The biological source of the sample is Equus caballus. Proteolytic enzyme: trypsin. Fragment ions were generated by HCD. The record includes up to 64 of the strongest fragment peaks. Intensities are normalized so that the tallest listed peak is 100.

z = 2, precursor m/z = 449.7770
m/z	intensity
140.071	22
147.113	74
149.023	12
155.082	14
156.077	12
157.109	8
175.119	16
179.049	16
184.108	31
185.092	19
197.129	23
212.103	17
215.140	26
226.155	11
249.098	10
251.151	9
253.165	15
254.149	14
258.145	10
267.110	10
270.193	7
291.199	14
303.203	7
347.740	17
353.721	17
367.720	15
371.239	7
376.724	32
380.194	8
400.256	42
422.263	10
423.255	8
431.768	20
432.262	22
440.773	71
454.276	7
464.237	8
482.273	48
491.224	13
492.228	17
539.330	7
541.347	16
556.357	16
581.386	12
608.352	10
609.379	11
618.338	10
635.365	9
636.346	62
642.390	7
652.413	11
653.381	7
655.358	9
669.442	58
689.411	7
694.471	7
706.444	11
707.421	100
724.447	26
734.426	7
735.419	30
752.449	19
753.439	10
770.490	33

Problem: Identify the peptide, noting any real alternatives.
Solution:
* QTLRPGVK - high

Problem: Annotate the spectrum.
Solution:
mz,ion
147.11,y1
303.20,y3
400.26,y4
556.36,y5
669.44,y6
770.49,y7
653.38,b6
752.45,b7
376.72,b7++
539.33,y5-NH3
652.41,y6-NH3
212.10,b2-H2O
482.27,b4-NH3
635.37,b6-H2O
636.35,b6-NH3
734.43,b7-H2O
735.42,b7-NH3
367.72,b7-H2O++
724.45,a7
440.77,parent-H2O++
155.08,int. PG
197.13,int. TL-H2O
215.14,int. TL
254.15,int. PGV
270.19,int. LR
371.24,int. TLR